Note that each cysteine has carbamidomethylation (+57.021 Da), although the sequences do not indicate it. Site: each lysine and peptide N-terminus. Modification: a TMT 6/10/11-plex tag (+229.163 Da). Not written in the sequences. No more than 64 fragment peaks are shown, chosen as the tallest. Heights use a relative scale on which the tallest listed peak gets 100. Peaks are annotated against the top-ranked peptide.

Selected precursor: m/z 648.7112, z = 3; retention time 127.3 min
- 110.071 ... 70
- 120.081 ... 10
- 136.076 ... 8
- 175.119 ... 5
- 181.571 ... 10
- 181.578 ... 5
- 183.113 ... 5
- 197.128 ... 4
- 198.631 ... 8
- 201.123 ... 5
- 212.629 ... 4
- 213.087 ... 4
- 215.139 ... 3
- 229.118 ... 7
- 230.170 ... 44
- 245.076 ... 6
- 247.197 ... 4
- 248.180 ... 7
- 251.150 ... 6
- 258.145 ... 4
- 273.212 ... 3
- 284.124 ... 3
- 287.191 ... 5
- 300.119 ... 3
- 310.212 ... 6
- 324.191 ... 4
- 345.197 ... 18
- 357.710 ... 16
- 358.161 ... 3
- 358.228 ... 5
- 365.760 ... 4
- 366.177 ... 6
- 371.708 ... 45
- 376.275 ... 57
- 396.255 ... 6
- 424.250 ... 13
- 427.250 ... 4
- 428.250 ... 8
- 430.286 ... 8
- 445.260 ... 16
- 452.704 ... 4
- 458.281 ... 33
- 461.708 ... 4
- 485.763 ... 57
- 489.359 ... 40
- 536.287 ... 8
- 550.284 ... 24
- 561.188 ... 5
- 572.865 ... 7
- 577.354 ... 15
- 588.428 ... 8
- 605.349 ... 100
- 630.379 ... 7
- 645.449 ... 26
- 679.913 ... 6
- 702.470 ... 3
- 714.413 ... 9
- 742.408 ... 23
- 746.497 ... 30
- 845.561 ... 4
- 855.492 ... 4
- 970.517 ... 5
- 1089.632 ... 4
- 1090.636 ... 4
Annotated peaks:
| m/z | ion |
|---|---|
| 376.275 | y1 |
| 489.359 | y2 |
| 588.428 | y3 |
| 645.449 | y4 |
| 746.497 | y5 |
| 845.561 | y6 |
| 1089.632 | y8 |
| 345.197 | b1 |
| 458.281 | b2 |
| 605.349 | b3 |
| 742.408 | b4 |
| 371.708 | b4++ |
| 855.492 | b5 |
| 428.250 | b5++ |
| 970.517 | b6 |
| 485.763 | b6++ |
| 550.284 | b7++ |
| 430.286 | a2 |
| 577.354 | a3 |
| 714.413 | a4 |
| 183.113 | int. VT-H2O |
| 201.123 | int. VT |
| 229.118 | int. LD |
| 245.076 | int. DE |
| 251.150 | int. HL |
| 258.145 | int. VTG |
| 358.161 | int. LDE |
| 366.177 | int. HLD |
| 110.071 | imm. H |
| 120.081 | imm. F |
| 230.170 | intact tag |
| 1090.636 | y8 13C |
Candidate: DLFHLDEVTGVIK
How sure: 99%
Mods: only the fixed ones | Explained intensity: 78% | Bonds covered: 12 of 12 | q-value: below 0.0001 | Protein match: Protocadherin-20 (Pcdh20, Q8BIZ0) | Position in protein: 370-382 | Observed mass: 1943.112 Da | Order taken from the database: none

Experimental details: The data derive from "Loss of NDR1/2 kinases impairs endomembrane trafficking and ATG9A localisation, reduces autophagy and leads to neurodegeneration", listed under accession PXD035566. The sample was taken from Mus musculus. Hippocampus lysis, trypsin digestion, TMT 10-plex labelling, pooling, C18 cleanup, sequential TiO2/Fe-NTA phosphoenrichment (flow-through for total proteome), high-pH reversed-phase fractionation; DDA on Orbitrap Eclipse with HCD MS2 or SPS MS3. Recorded for this sample: strain: C57BL/6J background; material: hippocampus; time: postnatal day 20; extract: total proteome (phospho-enrichment flow-through), high-pH reversed-phase fraction; tmt mix: 5 control and 5 Ndr1/2 double knockout hippocampi; fraction: high-pH fraction 4. The protein sample was treated with trypsin for digestion. Fragmentation by HCD; spectra measured on Orbitrap Eclipse.